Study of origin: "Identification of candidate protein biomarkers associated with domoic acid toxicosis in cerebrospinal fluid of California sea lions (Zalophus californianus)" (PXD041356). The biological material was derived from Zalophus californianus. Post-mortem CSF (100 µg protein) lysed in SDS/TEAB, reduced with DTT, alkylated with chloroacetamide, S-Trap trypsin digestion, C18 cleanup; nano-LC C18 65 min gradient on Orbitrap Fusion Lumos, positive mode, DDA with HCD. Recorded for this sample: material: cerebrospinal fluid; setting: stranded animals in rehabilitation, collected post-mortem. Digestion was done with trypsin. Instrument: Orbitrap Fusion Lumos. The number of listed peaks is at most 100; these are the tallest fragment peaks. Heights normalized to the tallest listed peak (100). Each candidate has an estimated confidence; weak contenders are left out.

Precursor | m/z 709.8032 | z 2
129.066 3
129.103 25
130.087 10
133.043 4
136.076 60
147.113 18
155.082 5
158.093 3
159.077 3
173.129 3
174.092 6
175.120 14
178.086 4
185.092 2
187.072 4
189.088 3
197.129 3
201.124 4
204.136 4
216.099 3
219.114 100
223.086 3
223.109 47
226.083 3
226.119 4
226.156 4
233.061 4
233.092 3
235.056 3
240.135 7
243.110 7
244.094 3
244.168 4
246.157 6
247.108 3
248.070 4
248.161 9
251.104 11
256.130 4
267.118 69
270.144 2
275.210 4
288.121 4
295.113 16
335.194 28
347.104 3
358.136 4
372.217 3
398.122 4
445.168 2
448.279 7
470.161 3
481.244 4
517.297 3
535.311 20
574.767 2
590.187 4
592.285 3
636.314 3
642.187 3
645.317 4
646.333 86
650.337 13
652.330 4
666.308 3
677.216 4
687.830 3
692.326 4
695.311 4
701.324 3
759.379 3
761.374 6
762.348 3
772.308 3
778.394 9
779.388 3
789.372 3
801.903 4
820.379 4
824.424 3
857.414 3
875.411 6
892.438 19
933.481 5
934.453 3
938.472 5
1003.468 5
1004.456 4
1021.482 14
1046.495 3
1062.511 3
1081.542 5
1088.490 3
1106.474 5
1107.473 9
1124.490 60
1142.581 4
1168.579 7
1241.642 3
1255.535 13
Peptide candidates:
  YMCENQDSISTK, probability 99%
Monoisotopic mass: 1417.5854 Da
Precursor error: +4.6 ppm
Bond coverage: 11 of 11
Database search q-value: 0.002
Protein's organism: Zalophus californianus
Order not shown by the fragments: none
Identified fragments: y1-18 (129.103), y1-17 (130.087), imm Y (136.076), y1 (147.113), int. SI-28 (173.129), int. ST (189.088), int. SI (201.124), int. EN-28 (216.099), int. EN-18 (226.083), int. CE (233.061), int. MC (235.056), int. NQ (243.110), int. EN (244.094), y2 (248.161), a2 (267.118), b2 (295.113), y3 (335.194), int. CEN (347.104), int. NQD (358.136), b3 (398.122), int. NQDS (445.168), y4 (448.279), y5-18 (517.297), y5 (535.311), y6 (650.337), y7-17 (761.374), y7 (778.394), y8-17 (875.411), y8 (892.438), y9-18 (1003.468), y9-17 (1004.456), y9 (1021.482), y10-18 (1106.474), y10-17 (1107.473), y10 (1124.490), y11 (1255.535)